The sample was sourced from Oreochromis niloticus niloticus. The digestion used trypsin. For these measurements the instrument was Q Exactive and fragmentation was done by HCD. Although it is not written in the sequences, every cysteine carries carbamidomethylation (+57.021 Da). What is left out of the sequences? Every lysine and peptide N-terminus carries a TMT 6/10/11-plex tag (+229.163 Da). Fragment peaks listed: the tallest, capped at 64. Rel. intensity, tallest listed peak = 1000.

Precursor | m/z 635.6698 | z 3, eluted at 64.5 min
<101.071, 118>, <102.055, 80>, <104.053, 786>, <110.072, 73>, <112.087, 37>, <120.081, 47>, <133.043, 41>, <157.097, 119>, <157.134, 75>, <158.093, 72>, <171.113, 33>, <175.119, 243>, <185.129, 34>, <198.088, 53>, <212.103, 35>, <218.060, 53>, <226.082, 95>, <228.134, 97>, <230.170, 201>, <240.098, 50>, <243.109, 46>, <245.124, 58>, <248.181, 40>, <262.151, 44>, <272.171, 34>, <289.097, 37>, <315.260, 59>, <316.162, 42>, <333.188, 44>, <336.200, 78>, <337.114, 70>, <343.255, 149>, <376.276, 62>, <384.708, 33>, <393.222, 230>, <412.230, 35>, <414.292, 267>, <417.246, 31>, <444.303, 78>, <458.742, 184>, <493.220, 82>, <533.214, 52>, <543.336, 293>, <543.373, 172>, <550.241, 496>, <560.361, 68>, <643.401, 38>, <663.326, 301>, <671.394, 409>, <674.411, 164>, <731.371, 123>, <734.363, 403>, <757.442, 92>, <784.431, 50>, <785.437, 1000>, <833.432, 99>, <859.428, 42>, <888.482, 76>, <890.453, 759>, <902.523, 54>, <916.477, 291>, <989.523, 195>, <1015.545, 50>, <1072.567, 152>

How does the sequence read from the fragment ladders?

The precursor has m/z 635.6698 and charge 3+, which gives a neutral mass of 1903.988 Da.

y ladder from the C-terminus, baseline water + proton = 19.018:
y1 175.119: +156.101 = R
y2 262.151: +87.032 = S
y3 333.188: +71.037 = A
y4 493.220: +160.032 = C(+57.02)
y5 550.241: +57.021 = G
y6 663.326: +113.085 = L/I
y7 734.363: +71.037 = A
y8 833.432: +99.069 = V
y9 890.453: +57.021 = G
y10 989.523: +99.070 = V
Mass difference, last y ion to MH+: 915.47 = residues not identified by this step

We read the b series from the N-terminus, starting from a proton (1.007):
b1 343.255: +342.248 = L/I with the terminal +229.16
b2 414.292: +71.037 = A
b3 543.336: +129.044 = E
b4 671.394: +128.058 = Q
b5 785.437: +114.043 = N
b6 916.477: +131.040 = M
b7 1015.545: +99.068 = V
b8 1072.567: +57.022 = G

Peptide matched to the spectrum: IAEQNMVGVAIGCASR, computed mass 1903.981 Da. Caveat: nothing in these steps tells L from I.

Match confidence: very strong
Peak annotations: y1+ 175.119 | y2+ 262.151 | y3+ 333.188 | y4+ 493.220 | y5+ 550.241 | y6+ 663.326 | y7+ 734.363 | y8+ 833.432 | y9+ 890.453 | y10+ 989.523 | b1+ 343.255 | b2+ 414.292 | b3+ 543.336 | b4+ 671.394 | b5+ 785.437 | b6+ 916.477 | b7+ 1015.545 | b8+ 1072.567 | y1-NH3+ 158.093 | y2-NH3+ 245.124 | y3-NH3+ 316.162 | y5-NH3+ 533.214 | a1+ 315.260 | a4+ 643.401 | a5+ 757.442 | a6+ 888.482 | internal-VG 157.097 | internal-AI-CO 157.134 | internal-VA 171.113 | internal-AI 185.129 | internal-GC 218.060 | internal-GVA 228.134 | internal-QN 243.109 | internal-GCA 289.097 | imm(Q) 101.071 | imm(E) 102.055 | imm(M) 104.053 | imm(R-NH3) 112.087 | imm(C(cam)) 133.043 | intact tag 230.170